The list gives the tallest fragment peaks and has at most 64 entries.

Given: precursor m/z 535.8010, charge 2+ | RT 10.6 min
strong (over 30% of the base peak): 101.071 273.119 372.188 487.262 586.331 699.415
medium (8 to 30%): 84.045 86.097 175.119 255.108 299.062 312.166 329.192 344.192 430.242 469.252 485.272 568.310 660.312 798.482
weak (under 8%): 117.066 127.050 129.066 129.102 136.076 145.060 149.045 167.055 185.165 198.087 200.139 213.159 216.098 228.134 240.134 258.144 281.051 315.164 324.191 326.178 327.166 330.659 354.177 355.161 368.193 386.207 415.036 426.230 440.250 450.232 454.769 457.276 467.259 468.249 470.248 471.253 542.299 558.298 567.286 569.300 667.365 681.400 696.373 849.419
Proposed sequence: GSQVIVGTPGR (99%)
Matched intensity: 84%
Neutral mass: 1069.587 Da
Stretches of unproven order: G1-S2, P9-G10
Labelled peaks:
| m/z | ion |
|---|---|
| 84.045 | Imm-Q-NH3 |
| 86.097 | Imm-L/I |
| 101.071 | Imm-Q |
| 117.066 | a2 |
| 127.050 | b2-H2O |
| 145.060 | b2 |
| 175.119 | y1 |
| 185.165 | VI-CO internal |
| 198.087 | SQ-H2O internal |
| 200.139 | QV-CO internal |
| 213.159 | VI internal |
| 216.098 | SQ internal |
| 228.134 | QV internal |
| 240.134 | VGT-H2O internal |
| 255.108 | b3-H2O |
| 258.144 | VGT internal |
| 273.119 | b3 |
| 312.166 | y3-NH3 |
| 315.164 | SQV internal |
| 329.192 | y3 |
| 344.192 | a4 |
| 354.177 | b4-H2O |
| 355.161 | b4-NH3 |
| 372.188 | b4 |
| 430.242 | y4 |
| 454.769 | y9-H2O^2 |
| 457.276 | a5 |
| 467.259 | b5-H2O |
| 468.249 | b5-NH3 |
| 469.252 | y5-H2O |
| 485.272 | b5 |
| 487.262 | y5 |
| 569.300 | y6-NH3 |
| 586.331 | y6 |
| 681.400 | y7-H2O |
| 699.415 | y7 |
| 798.482 | y8 |

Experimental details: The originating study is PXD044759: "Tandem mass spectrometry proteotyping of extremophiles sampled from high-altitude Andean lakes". Environmental isolates cultivated from high-altitude Andean lakes were identified by tandem mass spectrometry proteotyping and compared with 16S rRNA gene sequencing. This dataset holds the shotgun proteome of isolate SS13, a potential new genus related to Chromatiaceae/Alteromonadaceae, searched against a Rheinheimera pan-proteome and its own genome-derived database. Recorded for this sample: organism: unclassified Chromatiaceae bacterium; strain: isolate SS13; material: cells. The protease here was trypsin. Recorded on Q Exactive HF.